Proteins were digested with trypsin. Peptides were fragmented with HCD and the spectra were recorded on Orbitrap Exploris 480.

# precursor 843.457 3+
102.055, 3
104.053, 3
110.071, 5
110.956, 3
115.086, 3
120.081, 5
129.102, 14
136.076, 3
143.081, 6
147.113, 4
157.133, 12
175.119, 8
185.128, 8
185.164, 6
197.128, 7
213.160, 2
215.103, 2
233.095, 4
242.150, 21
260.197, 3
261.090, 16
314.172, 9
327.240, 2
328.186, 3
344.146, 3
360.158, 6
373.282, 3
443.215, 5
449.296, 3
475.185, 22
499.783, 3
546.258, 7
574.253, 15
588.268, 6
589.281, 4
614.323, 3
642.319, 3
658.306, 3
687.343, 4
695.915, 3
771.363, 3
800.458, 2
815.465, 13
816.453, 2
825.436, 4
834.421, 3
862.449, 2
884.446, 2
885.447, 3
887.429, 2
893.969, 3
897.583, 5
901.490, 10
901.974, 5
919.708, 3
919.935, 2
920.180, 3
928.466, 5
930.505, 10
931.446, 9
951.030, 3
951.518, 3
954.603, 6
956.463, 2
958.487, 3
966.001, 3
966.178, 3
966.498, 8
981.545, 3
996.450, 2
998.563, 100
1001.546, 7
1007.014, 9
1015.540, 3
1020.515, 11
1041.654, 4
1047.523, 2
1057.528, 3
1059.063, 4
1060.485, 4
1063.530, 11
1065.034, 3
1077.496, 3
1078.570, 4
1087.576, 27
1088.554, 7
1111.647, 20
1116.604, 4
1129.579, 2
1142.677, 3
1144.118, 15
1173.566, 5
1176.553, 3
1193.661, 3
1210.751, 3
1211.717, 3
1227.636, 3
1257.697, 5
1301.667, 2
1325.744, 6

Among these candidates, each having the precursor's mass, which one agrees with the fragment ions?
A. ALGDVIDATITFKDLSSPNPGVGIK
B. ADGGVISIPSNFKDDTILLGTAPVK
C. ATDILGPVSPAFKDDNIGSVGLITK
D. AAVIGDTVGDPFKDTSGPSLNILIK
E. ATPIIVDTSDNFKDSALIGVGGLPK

Choice D (AAVIGDTVGDPFKDTSGPSLNILIK). The matched b and y ions number 5 for A, 2 for B, 3 for C, 18 for D and 1 for E.

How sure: near certain, 99%
Marked peaks: 147.11 (y1), 260.20 (y2), 373.28 (y3), 897.58 (y8), 449.30 (y8 2+), 954.60 (y9), 1142.68 (y11), 1257.70 (y12), 815.47 (y15 2+), 901.49 (y17 2+), 951.03 (y18 2+), 1001.55 (y19 2+), 1059.06 (y20 2+), 1087.58 (y21 2+), 1144.12 (y22 2+), 1193.66 (y23 2+), 143.08 (b2), 242.15 (b3), 129.10 (y1-H2O), 1078.57 (y21-H2O 2+), 956.46 (b20-NH3 2+), 115.09 (a2), 360.16 (internal DPF), 120.08 (immonium F)
Further peaks fit a co-eluting peptide: ALEYLEIARDADPESQAAKKLEPWIDNMR (4+), giving 175.12 (y1), 185.13 (b2), 314.17 (b3), 931.45 (y7), 1060.49 (y8), 1301.67 (y10)